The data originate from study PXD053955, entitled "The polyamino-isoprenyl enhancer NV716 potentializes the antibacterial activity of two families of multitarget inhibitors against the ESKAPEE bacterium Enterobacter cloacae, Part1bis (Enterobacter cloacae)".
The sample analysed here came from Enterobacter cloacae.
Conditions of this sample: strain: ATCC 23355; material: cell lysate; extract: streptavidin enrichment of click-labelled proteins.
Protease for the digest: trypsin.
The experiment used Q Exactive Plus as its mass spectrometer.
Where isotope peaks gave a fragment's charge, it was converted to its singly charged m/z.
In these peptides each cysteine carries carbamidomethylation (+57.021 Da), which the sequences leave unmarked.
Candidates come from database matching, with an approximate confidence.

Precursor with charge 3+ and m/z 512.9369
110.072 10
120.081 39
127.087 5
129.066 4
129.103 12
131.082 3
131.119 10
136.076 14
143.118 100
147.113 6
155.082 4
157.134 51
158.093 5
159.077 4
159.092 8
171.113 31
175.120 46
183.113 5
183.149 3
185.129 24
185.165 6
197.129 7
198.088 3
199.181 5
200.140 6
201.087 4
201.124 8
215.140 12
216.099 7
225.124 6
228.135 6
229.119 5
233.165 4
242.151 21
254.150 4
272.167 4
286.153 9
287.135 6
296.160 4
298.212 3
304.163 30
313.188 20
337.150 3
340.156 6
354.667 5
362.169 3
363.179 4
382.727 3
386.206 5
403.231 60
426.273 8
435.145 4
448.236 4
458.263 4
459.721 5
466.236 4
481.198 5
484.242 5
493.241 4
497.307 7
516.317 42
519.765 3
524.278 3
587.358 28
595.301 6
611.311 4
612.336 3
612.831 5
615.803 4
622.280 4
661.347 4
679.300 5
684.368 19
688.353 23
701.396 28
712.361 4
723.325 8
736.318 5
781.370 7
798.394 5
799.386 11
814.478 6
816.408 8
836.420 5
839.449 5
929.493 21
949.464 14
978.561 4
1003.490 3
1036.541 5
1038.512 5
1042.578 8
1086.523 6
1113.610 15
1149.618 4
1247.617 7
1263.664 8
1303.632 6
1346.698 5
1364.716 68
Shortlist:
  AVTNIAELNALVER plus an aluminium ion in place of three protons (+23.958 Da), site not determined, 0.90
Labelled peaks: 175.120 [y1+], 304.163 [y2+], 403.231 [y3+], 516.317 [y4+], 587.358 [y5+], 701.396 [y6+], 814.478 [y7+], 484.242 [y8++], 1038.512 [y9+], 519.765 [y9++], 171.113 [b2+], 386.206 [b4+], 723.325 [b7+], 836.420 [b8+], 158.093 [y1-NH3+], 286.153 [y2-H2O+], 287.135 [y2-NH3+], 684.368 [y6-NH3+], 949.464 [y8-H2O+], 1247.617 [y11-H2O+], 254.150 [b3-H2O+], 1003.490 [b10-H2O+], 143.118 [a2+], 157.134 [internal IA-CO], 183.113 [internal VT-H2O], 185.129 [internal IA], 198.088 [internal TN-H2O], 200.140 [internal NI-CO], 201.124 [internal VT], 216.099 [internal TN], 228.135 [internal NI], 229.119 [internal VE]